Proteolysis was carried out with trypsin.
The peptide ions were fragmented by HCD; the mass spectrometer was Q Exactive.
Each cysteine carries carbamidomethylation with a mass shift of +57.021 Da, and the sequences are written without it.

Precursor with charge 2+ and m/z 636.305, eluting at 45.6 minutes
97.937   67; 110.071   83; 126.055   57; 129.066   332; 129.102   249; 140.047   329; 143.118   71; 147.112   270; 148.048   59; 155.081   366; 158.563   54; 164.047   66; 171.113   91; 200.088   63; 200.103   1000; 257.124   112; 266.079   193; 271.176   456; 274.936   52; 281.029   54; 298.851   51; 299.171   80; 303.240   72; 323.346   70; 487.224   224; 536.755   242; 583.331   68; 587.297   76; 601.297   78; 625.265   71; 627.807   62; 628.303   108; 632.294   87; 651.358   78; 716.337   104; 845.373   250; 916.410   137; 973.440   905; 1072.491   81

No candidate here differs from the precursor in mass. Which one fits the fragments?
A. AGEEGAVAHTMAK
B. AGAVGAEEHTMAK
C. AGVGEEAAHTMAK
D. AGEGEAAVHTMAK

Which one? B, AGAVGAEEHTMAK. Ion types: b and y; matched: 3 for A, 12 for B, 3 for C and 3 for D.

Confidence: confident, 99%
Explained peaks:
imm(H): 110.071
b2: 129.066
y1-H2O: 129.102
int AV-CO: 143.118
y1: 147.112
int AV: 171.113
b3: 200.103
a4: 271.176
b4: 299.171
y9²⁺: 487.224
y10²⁺: 536.755
y5: 587.297
y6: 716.337
y7: 845.373
y8: 916.410
y9: 973.440
y10: 1072.491